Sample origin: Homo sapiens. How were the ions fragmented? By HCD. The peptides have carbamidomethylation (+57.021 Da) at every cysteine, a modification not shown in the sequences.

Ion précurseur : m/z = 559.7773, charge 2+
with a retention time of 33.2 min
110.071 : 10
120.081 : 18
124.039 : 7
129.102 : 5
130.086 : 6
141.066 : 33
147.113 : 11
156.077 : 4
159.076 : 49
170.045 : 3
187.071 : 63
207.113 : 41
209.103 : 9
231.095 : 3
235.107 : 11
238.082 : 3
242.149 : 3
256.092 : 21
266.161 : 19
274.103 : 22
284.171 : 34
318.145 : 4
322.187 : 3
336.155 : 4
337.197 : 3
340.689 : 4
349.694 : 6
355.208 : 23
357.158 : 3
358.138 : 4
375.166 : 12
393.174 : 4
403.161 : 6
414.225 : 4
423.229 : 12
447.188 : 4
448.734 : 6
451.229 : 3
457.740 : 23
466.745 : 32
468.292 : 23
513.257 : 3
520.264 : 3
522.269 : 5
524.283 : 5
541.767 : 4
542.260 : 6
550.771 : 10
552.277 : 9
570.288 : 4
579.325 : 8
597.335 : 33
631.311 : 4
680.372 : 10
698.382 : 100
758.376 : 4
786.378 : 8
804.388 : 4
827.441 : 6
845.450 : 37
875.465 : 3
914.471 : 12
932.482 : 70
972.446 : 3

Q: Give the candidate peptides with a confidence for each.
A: {"GESFTELAHK": "99%"}

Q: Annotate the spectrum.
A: immonium H at 110.07 | immonium F at 120.08 | y1-H2O at 129.10 | y1-NH3 at 130.09 | y1 at 147.11 | a2 at 159.08 | b2 at 187.07 | int(SF-CO) at 207.11 | int(AH) at 209.10 | int(TE) at 231.10 | int(SF) at 235.11 | b3-H2O at 256.09 | y2-H2O at 266.16 | b3 at 274.10 | y2 at 284.17 | int(SFT-H2O) at 318.15 | int(LAH) at 322.19 | int(SFT) at 336.16 | y3-H2O at 337.20 | y6-H2O 2+ at 340.69 | y6 2+ at 349.69 | y3 at 355.21 | b4-H2O at 403.16 | y7-H2O 2+ at 414.23 | y7 2+ at 423.23 | int(ELAH) at 451.23 | y8-H2O 2+ at 457.74 | y8 2+ at 466.75 | y4 at 468.29 | precursor-H2O 2+ at 550.77 | y5-H2O at 579.33 | y5 at 597.34 | y6-H2O at 680.37 | y6 at 698.38 | y7-H2O at 827.44 | y7 at 845.45 | y8-H2O at 914.47 | y8 at 932.48 | b9 at 972.45

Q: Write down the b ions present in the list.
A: b2, b3 and b9.

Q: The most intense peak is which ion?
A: m/z 698.382 represents y6, namely the last 6 residues (TELAHK), charge 1+.

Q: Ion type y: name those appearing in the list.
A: y1, y2, y3, y4, y5, y6, y7 and y8.

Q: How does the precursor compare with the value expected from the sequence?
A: The mass error is -0.3 ppm, as the calculated m/z is 559.7775.